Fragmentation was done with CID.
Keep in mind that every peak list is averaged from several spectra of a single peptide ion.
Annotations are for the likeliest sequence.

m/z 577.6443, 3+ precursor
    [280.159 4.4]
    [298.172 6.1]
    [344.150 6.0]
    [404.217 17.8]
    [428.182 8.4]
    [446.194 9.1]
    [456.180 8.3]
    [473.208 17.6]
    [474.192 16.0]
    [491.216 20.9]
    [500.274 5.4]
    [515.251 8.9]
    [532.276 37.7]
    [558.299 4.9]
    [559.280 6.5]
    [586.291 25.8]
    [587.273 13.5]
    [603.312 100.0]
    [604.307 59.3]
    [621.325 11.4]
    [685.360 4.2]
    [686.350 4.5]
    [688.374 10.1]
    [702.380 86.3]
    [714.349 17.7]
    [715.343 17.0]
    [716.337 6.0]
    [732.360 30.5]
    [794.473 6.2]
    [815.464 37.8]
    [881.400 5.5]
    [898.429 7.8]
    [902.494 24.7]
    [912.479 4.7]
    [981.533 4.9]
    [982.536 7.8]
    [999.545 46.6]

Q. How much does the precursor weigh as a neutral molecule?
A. 1729.911 Da, calculated as (m/z − 1.00728) × 3.

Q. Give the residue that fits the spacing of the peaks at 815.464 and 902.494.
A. Observed 87.030, residue mass 87.032, matched to serine (S).

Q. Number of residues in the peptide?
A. Length: 16 residues.

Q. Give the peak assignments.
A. 404.217 -> y4, 532.276 -> y5 +Q, 603.312 -> y6 +A, 702.380 -> y7 +V, 815.464 -> y8 +L, 902.494 -> y9 +S, 999.545 -> y10 +P, 500.274 -> y10 2+, 344.150 -> b3 +QQS, 491.216 -> b4 +F, 604.307 -> b5 +I, 732.360 -> b6 +Q, 515.251 -> y5-NH3, 685.360 -> y7-NH3, 981.533 -> y10-H2O, 982.536 -> y10-NH3, 473.208 -> b4-H2O, 474.192 -> b4-NH3, 586.291 -> b5-H2O, 587.273 -> b5-NH3, 714.349 -> b6-H2O, 715.343 -> b6-NH3, 898.429 -> b8-H2O, 280.159 -> internal-PSL-H2O, 298.172 -> internal-PSL, 716.337 -> b6-NH3 13C

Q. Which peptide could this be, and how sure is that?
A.
1. QQSFIQPSLVAQAASR [very high, 99%]

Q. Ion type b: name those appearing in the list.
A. b3, b4, b5 and b6.